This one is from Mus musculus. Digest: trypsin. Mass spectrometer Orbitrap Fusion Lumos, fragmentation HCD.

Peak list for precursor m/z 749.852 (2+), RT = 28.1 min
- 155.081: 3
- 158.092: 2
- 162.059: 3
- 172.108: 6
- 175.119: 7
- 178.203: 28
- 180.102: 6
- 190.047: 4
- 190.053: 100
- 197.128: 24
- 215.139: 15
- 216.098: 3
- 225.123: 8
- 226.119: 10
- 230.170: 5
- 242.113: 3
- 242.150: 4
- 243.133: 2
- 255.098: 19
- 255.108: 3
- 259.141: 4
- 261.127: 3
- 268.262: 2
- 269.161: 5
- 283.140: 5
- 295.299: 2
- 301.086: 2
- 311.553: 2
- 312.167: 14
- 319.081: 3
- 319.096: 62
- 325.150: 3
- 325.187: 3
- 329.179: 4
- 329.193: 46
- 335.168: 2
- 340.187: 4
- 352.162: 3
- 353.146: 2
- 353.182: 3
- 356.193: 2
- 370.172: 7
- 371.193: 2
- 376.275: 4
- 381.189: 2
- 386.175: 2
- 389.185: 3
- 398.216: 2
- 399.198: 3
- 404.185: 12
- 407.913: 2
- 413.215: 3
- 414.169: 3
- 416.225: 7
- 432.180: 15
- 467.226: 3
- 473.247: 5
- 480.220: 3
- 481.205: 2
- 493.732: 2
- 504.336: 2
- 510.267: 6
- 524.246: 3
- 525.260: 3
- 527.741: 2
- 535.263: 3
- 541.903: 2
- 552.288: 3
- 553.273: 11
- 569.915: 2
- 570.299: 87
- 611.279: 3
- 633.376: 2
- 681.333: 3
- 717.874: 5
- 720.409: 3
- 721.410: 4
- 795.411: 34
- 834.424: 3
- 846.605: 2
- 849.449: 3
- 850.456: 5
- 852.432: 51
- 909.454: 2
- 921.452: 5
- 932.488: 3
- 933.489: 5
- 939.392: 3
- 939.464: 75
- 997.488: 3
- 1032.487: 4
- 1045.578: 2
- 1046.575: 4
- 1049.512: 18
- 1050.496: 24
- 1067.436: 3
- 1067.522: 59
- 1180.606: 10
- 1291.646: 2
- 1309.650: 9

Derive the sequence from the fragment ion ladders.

For the precursor at m/z 749.852 in charge state 2+, the neutral mass is 1497.689 Da.

y series read C-terminus first; origin at water plus a proton (19.018):
y1 175.119: +156.101 = R
y3 329.193: +154.074 = maybe G + P; order not shown
y4 416.225: +87.032 = S
y5 473.247: +57.022 = G
y6 570.299: +97.052 = P
y8 795.411: +225.112 = maybe P + Q; order not shown
y9 852.432: +57.021 = G
y10 939.464: +87.032 = S
y11 1067.522: +128.058 = Q
y12 1180.606: +113.084 = L/I
y13 1309.650: +129.044 = E
From the end of the y ladder to the whole peptide (MH+): 189.05 = M(+15.99) with the terminal +42.01

In the b series, reading runs from the N-terminus and begins at a proton (1.007):
b1 190.053: +189.046 = M(+15.99) with the terminal +42.01
b2 319.096: +129.043 = E
b3 432.180: +113.084 = L/I

The steps fix (+42.01)-M(+15.99)ELQSG[gap 225.112]PGS[gap 154.074]R, where a mass stands for residues that they leave open. I and L are not distinguished.

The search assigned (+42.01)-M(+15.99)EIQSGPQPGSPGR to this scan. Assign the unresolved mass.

PQ weighs 225.111, for the gap of 225.112.
PG weighs 154.074, for the gap of 154.074.
Peptide mass: 1497.688 Da (calculated).

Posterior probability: 0.99
Explained peaks:
b1	190.053
y6	570.299
y10	939.464
b2	319.096
y11	1067.522
y9	852.432
y3	329.193
y8	795.411
y11-NH3	1050.496
b2-CH4SO	255.098
y11-H2O	1049.512
int EI-CO	215.139
b3	432.180
y3-NH3	312.167
a3	404.185
y6-NH3	553.273
y12	1180.606
int PQ	226.119
y13	1309.650
int EI-H2O	225.123
y1	175.119
int QSGP	370.172
y4	416.225
int GPQ	283.140
y10-H2O	921.452
y5	473.247
int IQ	242.150
int IQS	329.179
int EIQ-H2O	353.182
a1	162.059
y11-H2O++	525.260
y6-H2O	552.288
int SGP	242.113
y7-NH3	681.333
int QS	216.098
y9-H2O	834.424
int PQPGS	467.226
y4-NH3	399.198
int GP	155.081
b3-H2O	414.169
int EIQ	371.193
y13-H2O	1291.646
y1-NH3	158.092
int EI	243.133
b2-H2O	301.086
y4-H2O	398.216